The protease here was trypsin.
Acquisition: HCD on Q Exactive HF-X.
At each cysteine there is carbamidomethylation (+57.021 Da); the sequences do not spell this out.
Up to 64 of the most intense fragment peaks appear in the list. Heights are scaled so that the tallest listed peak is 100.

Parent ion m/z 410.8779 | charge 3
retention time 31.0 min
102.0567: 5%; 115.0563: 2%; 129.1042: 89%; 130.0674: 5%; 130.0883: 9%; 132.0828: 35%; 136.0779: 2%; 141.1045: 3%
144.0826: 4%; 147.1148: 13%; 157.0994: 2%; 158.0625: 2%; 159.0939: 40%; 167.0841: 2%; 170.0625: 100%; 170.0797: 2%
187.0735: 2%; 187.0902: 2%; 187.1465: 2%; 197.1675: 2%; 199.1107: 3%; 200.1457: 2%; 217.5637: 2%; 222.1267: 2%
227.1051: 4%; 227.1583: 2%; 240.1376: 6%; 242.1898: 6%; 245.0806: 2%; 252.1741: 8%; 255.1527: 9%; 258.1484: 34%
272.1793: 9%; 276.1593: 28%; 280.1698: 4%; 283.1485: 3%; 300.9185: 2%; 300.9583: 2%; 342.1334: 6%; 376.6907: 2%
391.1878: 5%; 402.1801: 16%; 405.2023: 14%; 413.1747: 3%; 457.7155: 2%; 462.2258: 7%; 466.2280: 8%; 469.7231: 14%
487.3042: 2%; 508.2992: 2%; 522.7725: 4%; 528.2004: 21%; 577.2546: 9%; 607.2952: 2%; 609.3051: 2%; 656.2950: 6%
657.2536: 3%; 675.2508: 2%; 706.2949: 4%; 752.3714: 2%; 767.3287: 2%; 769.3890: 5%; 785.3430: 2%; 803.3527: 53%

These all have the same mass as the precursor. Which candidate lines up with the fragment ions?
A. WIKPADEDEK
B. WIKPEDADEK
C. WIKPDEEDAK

Candidate B.

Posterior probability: 99%
Peak annotations:
ion	m/z
imm. E	102.0567
y(1)-H2O	129.1042
y(2)-NH3^2	130.0674
y(1)-NH3	130.0883
y(1)	147.1148
imm. W	159.0939
int DA	187.0735
y(3)-H2O^2	187.0902
int PE-CO	199.1107
int PE	227.1051
int IK	242.1898
int ED	245.0806
y(2)-H2O	258.1484
a(2)	272.1793
y(2)	276.1593
int PED	342.1334
b(6)-NH3^2	376.6907
y(3)	391.1878
y(7)^2	402.1801
parent-NH3^3	405.2023
int PEDA	413.1747
y(8)-NH3^2	457.7155
y(4)	462.2258
y(8)^2	466.2280
b(8)-NH3^2	469.7231
b(4)-NH3	508.2992
y(9)^2	522.7725
int PEDAD	528.2004
y(5)	577.2546
y(6)	706.2949
b(6)-NH3	752.3714
y(7)-H2O	785.3430
y(7)	803.3527